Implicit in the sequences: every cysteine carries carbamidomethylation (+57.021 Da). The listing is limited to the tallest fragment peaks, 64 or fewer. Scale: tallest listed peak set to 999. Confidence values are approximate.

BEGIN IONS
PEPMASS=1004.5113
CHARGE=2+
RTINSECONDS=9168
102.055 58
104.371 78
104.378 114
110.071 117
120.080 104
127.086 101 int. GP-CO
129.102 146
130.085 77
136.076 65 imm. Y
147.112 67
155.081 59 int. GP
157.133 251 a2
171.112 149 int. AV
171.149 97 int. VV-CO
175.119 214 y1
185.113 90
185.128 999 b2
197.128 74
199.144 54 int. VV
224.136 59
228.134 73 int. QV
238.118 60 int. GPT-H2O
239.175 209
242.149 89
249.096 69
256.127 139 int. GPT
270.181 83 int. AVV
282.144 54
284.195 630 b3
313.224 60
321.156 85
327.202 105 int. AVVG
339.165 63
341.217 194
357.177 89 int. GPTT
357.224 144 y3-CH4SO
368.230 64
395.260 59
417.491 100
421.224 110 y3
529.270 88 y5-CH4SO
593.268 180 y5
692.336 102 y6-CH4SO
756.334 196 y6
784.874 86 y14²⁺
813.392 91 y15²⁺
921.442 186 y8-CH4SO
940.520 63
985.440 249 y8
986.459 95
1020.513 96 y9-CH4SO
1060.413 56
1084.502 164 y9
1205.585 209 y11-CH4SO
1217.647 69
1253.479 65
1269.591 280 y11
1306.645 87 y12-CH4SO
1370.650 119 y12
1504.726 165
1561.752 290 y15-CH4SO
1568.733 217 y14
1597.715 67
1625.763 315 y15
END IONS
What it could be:
1) IAVVGPTTGQVTQYGDM[Oxidation]VR (99%)
PTMs: oxidation on M17 | Elemental formula: C86H142N24O29S | Precursor mass error: -0.7 ppm | Bond coverage: 12 of 18 | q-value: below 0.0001 | From protein: Leucine-, isoleucine-, valine-, threonine-, and alanine-binding protein (braC, A0ABR4RJI8) | Residues: 33-51 | Organism: Bordetella bronchiseptica | Measured neutral mass: 2007.008 Da | Order not fixed by the main ion series: I1-A2, P6-T7, G9-Q10, T12-Q13, G15-D16, M17-V18

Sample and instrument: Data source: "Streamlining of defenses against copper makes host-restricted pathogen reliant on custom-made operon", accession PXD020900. The sample under study is from Bordetella bronchiseptica. Sample conditions: material: cells; medium: Stainer-Scholte medium. Proteins were subjected to digestion with trypsin. Recorded on Q Exactive.